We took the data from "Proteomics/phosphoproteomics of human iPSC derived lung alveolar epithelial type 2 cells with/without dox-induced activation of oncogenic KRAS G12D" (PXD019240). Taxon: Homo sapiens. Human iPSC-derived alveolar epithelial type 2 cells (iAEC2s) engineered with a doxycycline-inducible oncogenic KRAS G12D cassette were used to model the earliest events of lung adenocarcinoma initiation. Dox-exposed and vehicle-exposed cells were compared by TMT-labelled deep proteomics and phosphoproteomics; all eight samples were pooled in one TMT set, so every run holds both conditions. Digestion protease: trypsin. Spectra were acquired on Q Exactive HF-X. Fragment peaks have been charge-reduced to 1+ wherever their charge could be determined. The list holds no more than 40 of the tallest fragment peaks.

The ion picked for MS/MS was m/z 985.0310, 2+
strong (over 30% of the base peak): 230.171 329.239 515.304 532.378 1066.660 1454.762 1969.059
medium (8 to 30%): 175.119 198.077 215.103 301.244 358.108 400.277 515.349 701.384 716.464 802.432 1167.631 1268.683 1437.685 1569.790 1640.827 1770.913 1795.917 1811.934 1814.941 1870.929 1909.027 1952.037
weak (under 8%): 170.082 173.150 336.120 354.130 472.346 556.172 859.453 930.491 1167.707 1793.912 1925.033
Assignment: [+229.1629]-VADWTGATYQDK[+229.1629]R
Posterior probability: 99%
Could also be: none found
Modifications: a TMT 6/10/11-plex tag on the N-terminus and a TMT 6/10/11-plex tag on K12 | Formula: C82[13C]8H139N21[15N]2O26 | Explained intensity: 70% | Protein's organism: Homo sapiens | Observed mass: 1968.047 Da | Stretches of unproven order: T8-D11
Marked peaks: y1 175.119 | y2 532.378 | y8 1167.631 | y9 1268.683 | y10 1454.762 | y11 1569.790 | y12 1640.827 | b1 329.239 | b2 400.277 | b3 515.304 | b4 701.384 | b5 802.432 | b6 859.453 | b7 930.491 | b11 1437.685 | y2-NH3 515.349 | a1 301.244 | parent 1969.059 | tag ion 230.171